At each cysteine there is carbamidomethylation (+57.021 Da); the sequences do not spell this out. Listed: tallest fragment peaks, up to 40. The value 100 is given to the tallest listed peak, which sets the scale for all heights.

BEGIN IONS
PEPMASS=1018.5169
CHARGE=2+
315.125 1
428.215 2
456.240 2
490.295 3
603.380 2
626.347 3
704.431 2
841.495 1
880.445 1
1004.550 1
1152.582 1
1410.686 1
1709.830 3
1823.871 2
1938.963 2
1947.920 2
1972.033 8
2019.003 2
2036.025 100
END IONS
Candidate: VLNEAVGAMM[Oxidation]YHTITLTR 45%; VLNEAVGAM[Oxidation]MYHTITLTR 45%
Protein match: C-terminal-binding protein 2 (Ctbp2, P56546)
Protein's organism: Mus musculus
Peak identities, taking the likeliest candidate:
m/z 2036.025: parent
m/z 490.295: y4
m/z 1709.830: y15
m/z 626.347: b6
m/z 603.380: y5
m/z 456.240: b4
m/z 704.431: y6
m/z 1823.871: y16
m/z 1004.550: y8
m/z 1410.686: y12
m/z 841.495: y7

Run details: Source organism: Mus musculus. The sample: treatment: proximity-dependent biotinylation of Lima1 interactors; extract: anti-biotin antibody enrichment of biotinylated peptides. The protein sample was treated with trypsin for digestion. The instrument used was timsTOF Pro. Where isotope peaks gave a fragment's charge, it was converted to its singly charged m/z.